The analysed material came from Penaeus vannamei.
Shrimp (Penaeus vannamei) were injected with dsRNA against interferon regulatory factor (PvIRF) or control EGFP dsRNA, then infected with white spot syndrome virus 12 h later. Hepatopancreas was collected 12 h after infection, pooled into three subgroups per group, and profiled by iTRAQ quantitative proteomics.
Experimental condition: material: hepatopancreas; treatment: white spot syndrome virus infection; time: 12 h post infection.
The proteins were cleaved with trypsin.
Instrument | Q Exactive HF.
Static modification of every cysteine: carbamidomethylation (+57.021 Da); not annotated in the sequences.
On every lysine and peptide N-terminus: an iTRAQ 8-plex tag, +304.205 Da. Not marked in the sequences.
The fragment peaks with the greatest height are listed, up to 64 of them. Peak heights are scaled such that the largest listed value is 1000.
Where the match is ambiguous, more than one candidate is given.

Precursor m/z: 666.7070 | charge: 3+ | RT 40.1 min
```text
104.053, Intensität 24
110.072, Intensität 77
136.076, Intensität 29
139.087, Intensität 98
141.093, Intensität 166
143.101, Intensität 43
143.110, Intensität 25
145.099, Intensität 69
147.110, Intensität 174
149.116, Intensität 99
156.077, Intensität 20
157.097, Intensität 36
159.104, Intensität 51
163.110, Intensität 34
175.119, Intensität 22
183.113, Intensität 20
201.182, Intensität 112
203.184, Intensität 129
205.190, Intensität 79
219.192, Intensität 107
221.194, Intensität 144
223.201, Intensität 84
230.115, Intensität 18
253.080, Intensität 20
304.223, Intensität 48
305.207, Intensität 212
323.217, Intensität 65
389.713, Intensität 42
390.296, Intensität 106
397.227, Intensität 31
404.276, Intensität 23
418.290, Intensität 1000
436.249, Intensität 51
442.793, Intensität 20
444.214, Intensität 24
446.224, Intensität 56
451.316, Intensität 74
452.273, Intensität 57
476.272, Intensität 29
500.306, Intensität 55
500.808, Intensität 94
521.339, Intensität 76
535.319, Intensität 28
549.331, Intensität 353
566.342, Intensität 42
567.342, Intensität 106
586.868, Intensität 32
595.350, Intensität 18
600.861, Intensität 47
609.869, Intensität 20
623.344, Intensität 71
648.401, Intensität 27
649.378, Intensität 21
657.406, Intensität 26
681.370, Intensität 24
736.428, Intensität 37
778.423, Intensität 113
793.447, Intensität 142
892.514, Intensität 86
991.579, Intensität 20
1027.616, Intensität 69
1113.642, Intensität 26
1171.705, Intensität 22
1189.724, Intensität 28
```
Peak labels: y1 (451.316), y2 (566.342), y3 (681.370), y4 (778.423), y4 2+ (389.713), b2 (476.272), b3 (623.344), b4 (736.428), b5 (793.447), b6 (892.514), b7 (991.579), a3 (595.350)
Putative peptide: GNFIGVVTQPDDK
Est. probability: 90%
Mods: only the fixed ones | Chemical formula: C75[13C]14H144N22[15N]2O27 | Calculated monoisotopic mass: 1997.1043 Da | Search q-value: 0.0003 | Protein match: Peptidase M28 domain-containing protein (C7M84_012066, A0A423SZU1) | Protein positions: 239-251 | Species: Penaeus vannamei | Order not fixed by the main ion series: G1-N2, T8-Q9